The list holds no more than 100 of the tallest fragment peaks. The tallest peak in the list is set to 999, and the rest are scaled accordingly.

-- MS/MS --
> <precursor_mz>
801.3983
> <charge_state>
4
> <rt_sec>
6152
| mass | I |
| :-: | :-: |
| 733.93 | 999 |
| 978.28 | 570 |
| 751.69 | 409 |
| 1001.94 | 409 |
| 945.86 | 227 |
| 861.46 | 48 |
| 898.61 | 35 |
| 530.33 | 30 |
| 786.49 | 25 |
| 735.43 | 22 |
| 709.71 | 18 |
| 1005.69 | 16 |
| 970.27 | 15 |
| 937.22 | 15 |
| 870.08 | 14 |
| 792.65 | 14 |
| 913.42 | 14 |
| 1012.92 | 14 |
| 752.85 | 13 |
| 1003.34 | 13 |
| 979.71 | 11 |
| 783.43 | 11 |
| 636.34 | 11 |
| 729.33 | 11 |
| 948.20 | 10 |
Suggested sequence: AEAPPGVETDLIDVGFTDDVKKGGPGRGGSGGF
Probability: 90%
Modifications: none
Formula: C139H216N38O49
Calculated mass: 3201.5578 Da
Mass error: +2.0 ppm
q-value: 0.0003
From protein: IST1 homolog (IST1, P53990)
Measured neutral mass: 3201.564 Da
Stretches of unproven order: A1-E2, P5-V14, G15-F33
Explained peaks:
| m/z | ion |
|---|---|
| 898.61 | y19²⁺ |
| 945.86 | y29³⁺ |
| 978.28 | y30³⁺ |
| 1001.94 | y31³⁺ |

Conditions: Sample from Homo sapiens. For digestion, chymotrypsin was used. How were the ions fragmented? By CID. Fragment m/z values are accurate only to about 0.5.